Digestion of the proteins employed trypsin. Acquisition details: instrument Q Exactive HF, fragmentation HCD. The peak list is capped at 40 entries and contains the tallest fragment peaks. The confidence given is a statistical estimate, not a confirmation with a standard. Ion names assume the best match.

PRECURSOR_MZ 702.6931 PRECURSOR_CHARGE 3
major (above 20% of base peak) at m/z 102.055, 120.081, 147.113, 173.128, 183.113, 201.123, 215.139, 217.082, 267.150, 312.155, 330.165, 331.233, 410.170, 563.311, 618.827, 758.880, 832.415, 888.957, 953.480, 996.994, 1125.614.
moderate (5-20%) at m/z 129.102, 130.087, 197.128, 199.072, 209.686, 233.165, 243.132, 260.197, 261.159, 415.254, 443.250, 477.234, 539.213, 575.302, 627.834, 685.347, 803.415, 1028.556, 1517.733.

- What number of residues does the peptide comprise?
  18 amino acid residues.

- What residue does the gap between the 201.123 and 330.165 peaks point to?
  Gap 129.042: glutamate (E), residue mass 129.043.

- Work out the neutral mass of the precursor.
  It is 2105.057 Da, since (m/z − 1.00728) × 3 gives that value.

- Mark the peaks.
  147.113: y1 +K, 260.197: y2 +L, 331.233: y3 +A, 575.302: y5 +ED, 803.415: y7 +LD, 1028.556: y9 +PK, 1125.614: y10 +P, 563.311: y10++, 627.834: y11++ +E, 685.347: y12++ +D, 758.880: y13++ +F, 832.415: y14++ +F, 888.957: y15++ +I, 953.480: y16++ +E, 996.994: y17++ +S, 201.123: b2 +LS, 330.165: b3 +E, 443.250: b4 +I, 129.102: y1-H2O, 130.087: y1-NH3, 618.827: y11-H2O++, 183.113: b2-H2O, 312.155: b3-H2O, 173.128: a2, 415.254: a4, 199.072: int. SE-H2O, 215.139: int. EI-CO, 217.082: int. SE, 233.165: int. IF-CO, 243.132: int. EI, 261.159: int. IF, 410.170: int. FFD, 477.234: int. SEIF, 539.213: int. FFDE, 102.055: immonium E, 120.081: immonium F

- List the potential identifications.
  1. LSEIFFDEPPKLDEDALK: 0.99